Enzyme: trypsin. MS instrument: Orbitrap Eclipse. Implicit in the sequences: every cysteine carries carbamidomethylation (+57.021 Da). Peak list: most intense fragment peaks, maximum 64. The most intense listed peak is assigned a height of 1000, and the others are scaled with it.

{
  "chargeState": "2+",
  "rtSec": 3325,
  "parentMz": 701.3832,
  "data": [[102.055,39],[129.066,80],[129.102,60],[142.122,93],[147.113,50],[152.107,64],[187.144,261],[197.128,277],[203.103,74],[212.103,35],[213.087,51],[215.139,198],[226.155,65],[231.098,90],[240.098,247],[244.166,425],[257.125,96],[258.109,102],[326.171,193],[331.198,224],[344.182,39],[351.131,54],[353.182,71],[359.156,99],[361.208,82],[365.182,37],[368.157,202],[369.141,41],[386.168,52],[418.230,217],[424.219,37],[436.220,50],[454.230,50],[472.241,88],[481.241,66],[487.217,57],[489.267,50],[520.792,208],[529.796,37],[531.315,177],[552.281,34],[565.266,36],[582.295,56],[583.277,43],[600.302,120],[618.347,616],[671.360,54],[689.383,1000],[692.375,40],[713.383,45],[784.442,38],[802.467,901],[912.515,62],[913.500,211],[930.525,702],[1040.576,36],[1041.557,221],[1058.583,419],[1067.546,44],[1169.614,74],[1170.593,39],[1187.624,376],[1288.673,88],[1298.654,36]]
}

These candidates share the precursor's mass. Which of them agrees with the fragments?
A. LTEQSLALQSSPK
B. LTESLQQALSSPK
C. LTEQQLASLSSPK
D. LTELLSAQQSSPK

Candidate C. The counts of b and y ions that match are 12 for A, 11 for B, 18 for C and 10 for D.

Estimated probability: 99%
Ion assignments:
mz,ion
689.383,y7
802.467,y8
930.525,y9
618.347,y6
244.166,y2
1058.583,y10
1187.624,y11
197.128,b2-H2O
187.144,a2
240.098,internal EQ-H2O
331.198,y3
1041.557,y10-NH3
418.230,y4
913.500,y9-NH3
520.792,y10-H2O²⁺
368.157,internal EQQ-H2O
215.139,b2
326.171,b3-H2O
531.315,y5
600.302,b5
258.109,internal EQ
359.156,internal TEQ
257.125,internal QQ
231.098,internal TE
1288.673,y12
472.241,b4
203.103,internal TE-CO
1169.614,y11-H2O
226.155,y2-H2O
912.515,y9-H2O
129.102,y1-H2O
487.217,internal TEQQ
386.168,internal EQQ
213.087,internal TE-H2O
454.230,b4-H2O
147.113,y1
713.383,b6
583.277,b5-NH3
692.375,precursor-H2O²⁺
1170.593,y11-NH3
102.055,imm E
344.182,b3
529.796,y10²⁺
1040.576,y10-H2O